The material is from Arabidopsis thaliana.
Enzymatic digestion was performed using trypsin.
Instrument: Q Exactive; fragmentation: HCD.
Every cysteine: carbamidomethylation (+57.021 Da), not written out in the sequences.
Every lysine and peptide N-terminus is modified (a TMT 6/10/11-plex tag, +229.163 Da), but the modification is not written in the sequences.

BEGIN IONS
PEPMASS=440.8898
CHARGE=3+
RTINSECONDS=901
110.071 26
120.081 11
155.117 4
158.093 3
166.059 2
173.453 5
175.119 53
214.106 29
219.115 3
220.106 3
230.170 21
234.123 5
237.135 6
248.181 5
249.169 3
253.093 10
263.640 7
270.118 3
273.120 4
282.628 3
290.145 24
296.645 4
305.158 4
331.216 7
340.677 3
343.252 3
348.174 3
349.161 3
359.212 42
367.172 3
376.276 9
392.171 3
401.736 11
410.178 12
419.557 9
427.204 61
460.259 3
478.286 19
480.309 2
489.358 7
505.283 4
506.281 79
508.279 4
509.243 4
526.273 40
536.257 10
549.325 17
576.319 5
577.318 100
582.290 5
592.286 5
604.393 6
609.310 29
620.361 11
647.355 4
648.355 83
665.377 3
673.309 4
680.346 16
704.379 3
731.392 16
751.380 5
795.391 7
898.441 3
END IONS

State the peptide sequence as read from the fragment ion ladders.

Neutral precursor mass: 1319.648 Da, from m/z 440.8898 at charge 3+.

y series (read from the C-terminus; start 19.018, water plus a proton):
y1 175.119: +156.101 = R
y2 290.145: +115.026 = D
y3 427.204: +137.059 = H
y4 526.273: +99.069 = V
y5 673.309: +147.036 = M(+15.99)
Delta mass, final y ion to intact peptide (MH+): 647.35 = an unread stretch

b ions, from the N-terminus, starting at a proton (1.007):
b1 359.212: +358.205 = E with the terminal +229.16
b2 506.281: +147.069 = F
b3 577.318: +71.037 = A
b4 648.355: +71.037 = A
b5 795.391: +147.036 = M(+15.99)

The spectrum matches EFAAM(+15.99)VHDR, whose calculated mass is 1319.650 Da.

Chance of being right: 0.99
Fragment annotation:
110.071  Imm-H
120.081  Imm-F
158.093  y1-NH3
175.119  y1
214.106  y3++
219.115  int FA
230.170  cleaved tag
237.135  int VH
253.093  int HD
263.640  y4++
273.120  y2-NH3
290.145  y2
331.216  a1
359.212  b1
410.178  y3-NH3
419.557  parent-CH4SO+++
427.204  y3
478.286  a2
506.281  b2
509.243  y4-NH3
526.273  y4
549.325  a3
577.318  b3
609.310  y5-CH4SO
620.361  a4
648.355  b4
673.309  y5
680.346  y6-CH4SO
731.392  b5-CH4SO
751.380  y7-CH4SO
795.391  b5